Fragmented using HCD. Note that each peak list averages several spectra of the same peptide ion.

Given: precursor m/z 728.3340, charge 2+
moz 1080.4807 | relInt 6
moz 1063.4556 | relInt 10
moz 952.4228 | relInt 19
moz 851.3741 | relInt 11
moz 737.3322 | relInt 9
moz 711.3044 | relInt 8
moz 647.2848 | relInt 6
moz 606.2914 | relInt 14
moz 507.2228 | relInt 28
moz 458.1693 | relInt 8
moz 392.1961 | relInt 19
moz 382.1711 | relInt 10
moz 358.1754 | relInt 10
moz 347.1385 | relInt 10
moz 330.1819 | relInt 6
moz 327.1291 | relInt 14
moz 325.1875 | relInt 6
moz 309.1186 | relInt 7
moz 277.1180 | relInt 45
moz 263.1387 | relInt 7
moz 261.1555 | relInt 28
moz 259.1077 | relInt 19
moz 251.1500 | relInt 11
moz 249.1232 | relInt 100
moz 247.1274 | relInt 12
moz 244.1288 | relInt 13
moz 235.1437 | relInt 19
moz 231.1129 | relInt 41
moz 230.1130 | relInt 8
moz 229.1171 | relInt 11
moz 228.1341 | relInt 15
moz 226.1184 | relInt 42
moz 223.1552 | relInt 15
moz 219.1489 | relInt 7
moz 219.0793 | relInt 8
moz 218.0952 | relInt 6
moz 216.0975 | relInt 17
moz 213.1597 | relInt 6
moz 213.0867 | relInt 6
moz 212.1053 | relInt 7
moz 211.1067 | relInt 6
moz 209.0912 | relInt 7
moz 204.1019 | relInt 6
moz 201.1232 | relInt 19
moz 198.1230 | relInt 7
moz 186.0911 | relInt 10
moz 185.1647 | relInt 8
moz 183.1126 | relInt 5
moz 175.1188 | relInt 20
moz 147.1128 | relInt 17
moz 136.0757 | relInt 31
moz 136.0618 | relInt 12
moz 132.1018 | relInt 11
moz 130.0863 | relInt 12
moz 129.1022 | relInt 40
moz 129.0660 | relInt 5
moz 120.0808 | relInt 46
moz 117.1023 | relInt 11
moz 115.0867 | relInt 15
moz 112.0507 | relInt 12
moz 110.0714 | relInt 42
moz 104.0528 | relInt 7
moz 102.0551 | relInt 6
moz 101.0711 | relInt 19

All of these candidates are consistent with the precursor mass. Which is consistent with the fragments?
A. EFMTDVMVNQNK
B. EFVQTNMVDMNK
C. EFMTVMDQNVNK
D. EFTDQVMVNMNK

Option B, EFVQTNMVDMNK. Matching the b and y ions to the spectrum gives 3 for A, 10 for B, 3 for C and 5 for D.

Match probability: 0.99
Labelled peaks: [(249.1232, "a2"), (120.0808, "immonium F"), (277.1180, "b2"), (231.1129, "internal MV"), (129.1022, "y1-H2O"), (507.2228, "y4"), (261.1555, "y2"), (392.1961, "y3"), (101.0711, "immonium Q"), (259.1077, "b2-H2O"), (952.4228, "y8"), (147.1128, "y1"), (216.0975, "internal TN"), (228.1341, "internal VQ"), (606.2914, "y5"), (244.1288, "y2-NH3"), (130.0863, "y1-NH3"), (851.3741, "y7"), (1063.4556, "y9-NH3"), (347.1385, "internal TNM"), (358.1754, "b3-H2O"), (737.3322, "y6"), (230.1130, "internal QT"), (104.0528, "immonium M"), (212.1053, "internal QT-H2O"), (1080.4807, "y9"), (102.0551, "a1")]